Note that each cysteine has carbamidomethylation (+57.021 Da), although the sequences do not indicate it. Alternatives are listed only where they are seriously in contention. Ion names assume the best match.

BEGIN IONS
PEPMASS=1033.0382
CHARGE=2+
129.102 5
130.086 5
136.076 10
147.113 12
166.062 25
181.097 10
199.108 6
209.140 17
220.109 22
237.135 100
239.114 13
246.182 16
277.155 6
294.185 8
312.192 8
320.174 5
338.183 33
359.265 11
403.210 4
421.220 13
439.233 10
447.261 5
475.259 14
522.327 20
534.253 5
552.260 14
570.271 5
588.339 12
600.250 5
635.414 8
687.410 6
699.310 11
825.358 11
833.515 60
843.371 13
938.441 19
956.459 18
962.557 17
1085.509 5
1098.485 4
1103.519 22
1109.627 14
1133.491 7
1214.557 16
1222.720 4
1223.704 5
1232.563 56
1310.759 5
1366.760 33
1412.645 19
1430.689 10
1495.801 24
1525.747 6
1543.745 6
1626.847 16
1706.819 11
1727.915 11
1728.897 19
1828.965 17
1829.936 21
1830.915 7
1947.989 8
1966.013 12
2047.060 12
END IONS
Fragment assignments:
y1: 147.113
y2: 246.182
y3: 359.265
y4: 522.327
y5: 635.414
y7: 833.515
y8: 962.557
y9: 1109.627
y10: 1222.720
y12: 1366.760
y13: 1495.801
y14: 1626.847
y15: 1727.915
y16: 1828.965
y17: 1966.013
b2: 237.135
b3: 338.183
b4: 439.233
b5: 570.271
b6: 699.310
b8: 843.371
b9: 956.459
b10: 1103.519
b10++: 552.260
b11: 1232.563
b14: 1543.745
b15: 1706.819
y1-H2O: 129.102
y1-NH3: 130.086
y17-H2O: 1947.989
b3-H2O: 320.174
b4-H2O: 421.220
b8-H2O: 825.358
b9-H2O: 938.441
b10-H2O: 1085.509
b11-H2O: 1214.557
b13-H2O: 1412.645
b14-H2O: 1525.747
a2: 209.140
PT-H2O internal: 181.097
PT internal: 199.108
HT internal: 239.114
LY internal: 277.155
PTL internal: 312.192
PTLY internal: 475.259
PTLYI internal: 588.339
PTLYIV internal: 687.410
immonium Y: 136.076
Peptide candidates:
  VHTTMEGSLFEPTLYIVK | 50%
  VHTTMEGSLFEPTLYLVK | 50%
I/L variants: identical fragment masses.
Observed mass: 2064.062 Da

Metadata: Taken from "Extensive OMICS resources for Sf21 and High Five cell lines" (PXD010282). Organisms in this study: Spodoptera frugiperda and Trichoplusia ni. Sample conditions: strain: High Five; material: cells; extract: tryptic peptides, high pH reversed-phase prefractionated; method: MaxQuant Andromeda peak list, HCD FTMS. Proteins were digested with trypsin. Where isotope peaks gave a fragment's charge, it was converted to its singly charged m/z.